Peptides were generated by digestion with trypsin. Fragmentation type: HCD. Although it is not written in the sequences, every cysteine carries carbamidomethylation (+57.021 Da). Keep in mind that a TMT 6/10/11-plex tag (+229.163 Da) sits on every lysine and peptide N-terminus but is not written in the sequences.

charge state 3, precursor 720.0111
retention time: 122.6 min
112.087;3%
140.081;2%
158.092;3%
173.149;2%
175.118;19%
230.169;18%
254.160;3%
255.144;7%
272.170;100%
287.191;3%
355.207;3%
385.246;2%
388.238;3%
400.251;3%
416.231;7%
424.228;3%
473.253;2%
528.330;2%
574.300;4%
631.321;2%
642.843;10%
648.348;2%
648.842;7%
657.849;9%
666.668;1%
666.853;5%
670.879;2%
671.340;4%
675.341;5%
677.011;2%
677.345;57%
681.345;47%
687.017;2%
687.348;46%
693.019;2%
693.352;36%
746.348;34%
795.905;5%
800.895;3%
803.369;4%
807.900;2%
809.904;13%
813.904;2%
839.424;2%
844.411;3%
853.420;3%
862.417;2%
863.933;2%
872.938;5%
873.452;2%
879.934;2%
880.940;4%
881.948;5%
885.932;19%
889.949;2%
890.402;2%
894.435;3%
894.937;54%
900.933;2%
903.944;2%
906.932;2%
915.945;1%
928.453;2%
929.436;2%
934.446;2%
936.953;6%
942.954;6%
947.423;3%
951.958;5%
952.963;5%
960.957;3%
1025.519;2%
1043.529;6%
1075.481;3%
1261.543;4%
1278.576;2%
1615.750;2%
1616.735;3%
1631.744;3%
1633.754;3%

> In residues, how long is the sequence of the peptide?
17 residues in total.

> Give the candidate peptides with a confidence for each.
GEGTGDGSGQGEKST(ph)PR
Confidence in the match: 0.98

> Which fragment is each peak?
- 272.170: y2
- 894.937: b15-H3PO4++
- 687.348: p-H3PO4+++
- 746.348: b6
- 175.118: y1
- 230.169: tag ion
- 809.904: b13++
- 657.849: y11-H3PO4++
- 416.231: b2
- 255.144: y2-NH3
- 574.300: b4
- 803.369: b7
- 1261.543: b12
- 1075.481: b10
- 388.238: a2
- 287.191: b1
- 844.411: b14-H2O++
- 254.160: y2-H2O
- 355.207: y3-H3PO4
- 158.092: y1-NH3
- 947.423: b9
- 112.087: immonium R-NH3
- 800.895: b13-H2O++
- 853.420: b14++
- 400.251: y5-H3PO4++
- 890.402: b8
- 631.321: b5
- 473.253: b3

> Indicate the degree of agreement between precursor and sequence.
We calculate m/z 720.0108, so the error is +0.4 ppm.

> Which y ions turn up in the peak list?
y1 and y2.

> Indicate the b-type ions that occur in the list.
b1, b2, b3, b4, b5, b6, b7, b8, b9, b10, b12, b13 and b14.

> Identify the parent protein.
Uncharacterized protein (CHLRE_01g049300v5, A0A2K3E7X6), residues 797 to 813.